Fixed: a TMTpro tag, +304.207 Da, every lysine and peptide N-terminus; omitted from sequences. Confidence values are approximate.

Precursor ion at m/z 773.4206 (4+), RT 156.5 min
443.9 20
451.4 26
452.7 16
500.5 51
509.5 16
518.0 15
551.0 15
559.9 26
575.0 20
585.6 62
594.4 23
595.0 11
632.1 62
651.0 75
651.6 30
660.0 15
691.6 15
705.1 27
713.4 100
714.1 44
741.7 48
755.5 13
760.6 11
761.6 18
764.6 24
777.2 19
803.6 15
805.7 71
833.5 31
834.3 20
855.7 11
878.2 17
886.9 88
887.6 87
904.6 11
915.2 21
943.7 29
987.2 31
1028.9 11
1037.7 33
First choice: GGLTGLTLTSLYALYNNWEHMK
Posterior probability: 99%
PTMs: only the fixed ones | Elemental formula: C129[13C]14H222N30[15N]4O39S | Matched intensity: 56% | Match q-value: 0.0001 | Protein match: Mitochondrial import inner membrane translocase subunit Tim23 (TIMM23, O14925) | Precursor neutral mass: 3089.653 Da
Peaks accounted for:
y1: 451.4
y5²⁺: 518.0
y6²⁺: 575.0
y7²⁺: 632.1
b11-H2O²⁺: 651.0
b11²⁺: 660.0
y8²⁺: 713.4
b12²⁺: 741.7
b13²⁺: 777.2
b6: 803.6
y10²⁺: 805.7
b14²⁺: 833.5
y11²⁺: 886.9
b7: 904.6
b15²⁺: 915.2
y12²⁺: 943.7
y13²⁺: 987.2
y14²⁺: 1037.7

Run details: The origin of the sample is Homo sapiens. Recorded for this sample: strain: HEK293T; material: cultured cells; extract: AHA-labelled newly synthesized proteins, streptavidin enrichment. The digestion used trypsin. How were the spectra acquired? On Orbitrap Fusion Lumos, using CID. MS2 resolution: low (0.5 m/z tolerance).